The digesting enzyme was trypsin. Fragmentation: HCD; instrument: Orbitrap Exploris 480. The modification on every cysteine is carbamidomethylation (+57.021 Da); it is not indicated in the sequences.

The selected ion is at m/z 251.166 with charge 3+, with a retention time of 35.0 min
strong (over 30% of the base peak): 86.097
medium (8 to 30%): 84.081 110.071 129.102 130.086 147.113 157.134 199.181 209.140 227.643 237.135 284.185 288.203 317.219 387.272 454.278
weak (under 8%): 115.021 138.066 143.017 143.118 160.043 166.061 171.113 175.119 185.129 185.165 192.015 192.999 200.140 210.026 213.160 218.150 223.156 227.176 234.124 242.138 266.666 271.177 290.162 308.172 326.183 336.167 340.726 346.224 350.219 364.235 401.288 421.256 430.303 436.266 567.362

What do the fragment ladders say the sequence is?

For the precursor at m/z 251.166 in charge state 3+, the neutral mass is 750.476 Da.

Beginning at water plus a proton (19.018), read the y ions from the C-terminus:
y1 147.113: +128.095 = K
y2 218.150: +71.037 = A
y3 317.219: +99.069 = V
y4 454.278: +137.059 = H
y5 567.362: +113.084 = L/I
From the final y ion to the whole peptide (MH+): 184.12 = maybe A + L/I; order not shown

Reading, N- to C-terminus: [184.12 Da]LHVAK (unresolved stretches are given as masses). Each L may be isoleucine.

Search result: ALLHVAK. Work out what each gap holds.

AL accounts for the 184.12 gap (calc. 184.121).
The whole peptide comes to 750.475 Da, against 750.476 measured.

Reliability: secure
What each peak is: y1 147.113 | y2 218.150 | y3 317.219 | y4 454.278 | y4^2+ 227.643 | y5 567.362 | y5^2+ 284.185 | y6^2+ 340.726 | b2 185.129 | y1-H2O 129.102 | y1-NH3 130.086 | y2-H2O 200.140 | y4-H2O 436.266 | a2 157.134 | VA-CO internal 143.118 | VA internal 171.113 | LL-CO internal 199.181 | HV-CO internal 209.140 | LL internal 227.176 | HV internal 237.135 | HVA internal 308.172 | LHV internal 350.219 | LLH internal 364.235 | LHVA internal 421.256 | immonium K-NH3 84.081 | immonium L/I 86.097 | immonium H 110.071